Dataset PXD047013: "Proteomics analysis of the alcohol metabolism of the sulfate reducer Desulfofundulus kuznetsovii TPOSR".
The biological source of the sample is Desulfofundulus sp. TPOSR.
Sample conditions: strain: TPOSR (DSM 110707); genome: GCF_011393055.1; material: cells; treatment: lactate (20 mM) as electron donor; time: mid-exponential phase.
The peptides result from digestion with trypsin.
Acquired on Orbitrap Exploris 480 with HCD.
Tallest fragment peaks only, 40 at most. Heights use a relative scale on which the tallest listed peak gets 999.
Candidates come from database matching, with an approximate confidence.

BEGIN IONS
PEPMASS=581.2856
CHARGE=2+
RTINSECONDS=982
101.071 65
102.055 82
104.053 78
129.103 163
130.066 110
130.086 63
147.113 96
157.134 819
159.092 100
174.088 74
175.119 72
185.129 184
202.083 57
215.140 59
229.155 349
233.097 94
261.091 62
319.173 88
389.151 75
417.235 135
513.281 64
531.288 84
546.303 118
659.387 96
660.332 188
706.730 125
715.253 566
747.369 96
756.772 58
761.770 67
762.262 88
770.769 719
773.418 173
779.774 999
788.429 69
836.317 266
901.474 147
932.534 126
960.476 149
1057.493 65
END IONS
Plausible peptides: {"MEQIEQEVR": "fairly confident, 90%"}
Formula: C47H80N14O18S; Calculated monoisotopic mass: 1160.5496 Da; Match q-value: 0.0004; Protein: Gamma-glutamyl phosphate reductase (proA, A0A1M6FHS5); Protein positions: 2-10; Precursor neutral mass: 1160.557 Da; Residues whose order the peaks leave open: M1-E2, Q6-V8
Fragment ions:
m/z 175.119: y1
m/z 531.288: y4
m/z 660.332: y5
m/z 773.418: y6
m/z 901.474: y7
m/z 261.091: b2
m/z 389.151: b3
m/z 513.281: y4-H2O
m/z 233.097: a2
m/z 101.071: immonium Q
m/z 102.055: immonium E
m/z 104.053: immonium M